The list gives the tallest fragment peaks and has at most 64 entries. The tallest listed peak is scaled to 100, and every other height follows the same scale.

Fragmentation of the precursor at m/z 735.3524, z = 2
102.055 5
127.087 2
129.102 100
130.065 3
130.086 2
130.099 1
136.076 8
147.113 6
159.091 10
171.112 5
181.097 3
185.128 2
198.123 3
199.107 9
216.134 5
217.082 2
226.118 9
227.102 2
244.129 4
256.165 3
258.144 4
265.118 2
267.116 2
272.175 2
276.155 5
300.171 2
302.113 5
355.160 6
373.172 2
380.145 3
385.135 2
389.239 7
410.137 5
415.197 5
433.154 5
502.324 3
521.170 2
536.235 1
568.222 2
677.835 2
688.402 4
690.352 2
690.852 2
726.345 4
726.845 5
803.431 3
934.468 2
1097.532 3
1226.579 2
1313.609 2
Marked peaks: 147.113 = y1 +K, 276.155 = y2 +E, 389.239 = y3 +L, 502.324 = y4 +I, 688.402 = y5 +W, 803.431 = y6 +D, 934.468 = y7 +M, 1097.532 = y8 +Y, 1226.579 = y9 +E, 1313.609 = y10 +S, 244.129 = b2 +(cam)-VS, 373.172 = b3 +E, 536.235 = b4 +Y, 130.086 = y1-NH3, 258.144 = y2-H2O, 226.118 = b2-H2O, 355.160 = b3-H2O, 129.102 = a1, 216.134 = a2, 726.345 = prec-H2O²⁺, 726.845 = prec-NH3²⁺, 217.082 = int. SE, 272.175 = int. WI-CO, 300.171 = int. WI, 302.113 = int. DW, 380.145 = int. SEY, 410.137 = int. YMD, 415.197 = int. DWI, 433.154 = int. MDW, 102.055 = E immonium, 136.076 = Y immonium, 159.091 = W immonium
ID: (cam)-VSEYMDWILEK
Match confidence: probable, 90%
Mods: carbamidomethylation on the N-terminus
Molecular formula: C67H100N14O21S
Calculated mass: 1468.6908 Da
Mass error: -0.4 ppm
Intensity explained: 83%
Bonds covered: 10 of 10
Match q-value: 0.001
From protein: Plasma kallikrein (Klkb1, P26262)
Residues: 614-624
Organism: Mus musculus
Measured neutral mass: 1468.690 Da
Order not shown by the fragments: none

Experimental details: The sample originates from Mus musculus. Citrated plasma diluted, heparin affinity chromatography, 2 M NaCl eluate adsorbed on StrataClean beads, on-bead trypsin digestion, yeast enolase spike; nanoLC C18 2 h gradient, Q Exactive top10 data-dependent acquisition, Top3 label-free quantification. Sample conditions: strain: CD1; material: plasma; extract: heparin-bound fraction; health: normal pancreas. Proteins were digested with trypsin. Data were collected on Q Exactive.